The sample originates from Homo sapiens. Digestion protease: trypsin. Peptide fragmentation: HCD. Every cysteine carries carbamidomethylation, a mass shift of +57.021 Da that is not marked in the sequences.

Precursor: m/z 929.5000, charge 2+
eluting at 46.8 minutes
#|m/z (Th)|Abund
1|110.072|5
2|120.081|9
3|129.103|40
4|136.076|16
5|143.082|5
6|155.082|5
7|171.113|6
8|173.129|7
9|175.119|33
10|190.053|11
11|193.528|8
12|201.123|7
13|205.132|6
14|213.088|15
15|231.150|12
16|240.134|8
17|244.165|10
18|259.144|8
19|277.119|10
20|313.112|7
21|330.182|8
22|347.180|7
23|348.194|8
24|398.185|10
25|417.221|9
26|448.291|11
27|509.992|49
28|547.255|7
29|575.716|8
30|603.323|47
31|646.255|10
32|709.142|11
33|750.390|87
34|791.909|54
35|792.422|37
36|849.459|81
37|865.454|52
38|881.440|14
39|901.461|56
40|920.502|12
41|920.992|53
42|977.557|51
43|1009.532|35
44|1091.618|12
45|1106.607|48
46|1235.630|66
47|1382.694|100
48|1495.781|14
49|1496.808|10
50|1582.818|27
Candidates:
  KFSIFEEKVFSVNGAR (99%)
Modifications: none
Calculated monoisotopic mass: 1856.9785 Da
Precursor mass error: +3.7 ppm
Explained intensity: 69%
Protein's organism: Homo sapiens
Residues the ladder does not order: S11-V12, N13-A15
Annotated peaks: imm(F) 120.081 | int(SI-CO) 173.129 | y1 175.119 | int(SI) 201.123 | b2-NH3 259.144 | int(FE) 277.119 | int(FSI-H2O) 330.182 | int(FSI) 348.194 | y4 417.221 | y6 603.323 | y7 750.390 | y14 2+ 791.909 | y8 849.459 | y15 2+ 865.454 | b7 881.440 | parent-H2O 2+ 920.502 | parent-NH3 2+ 920.992 | y9 977.557 | b8 1009.532 | y10 1106.607 | y11 1235.630 | y12 1382.694 | y13 1495.781 | y14 1582.818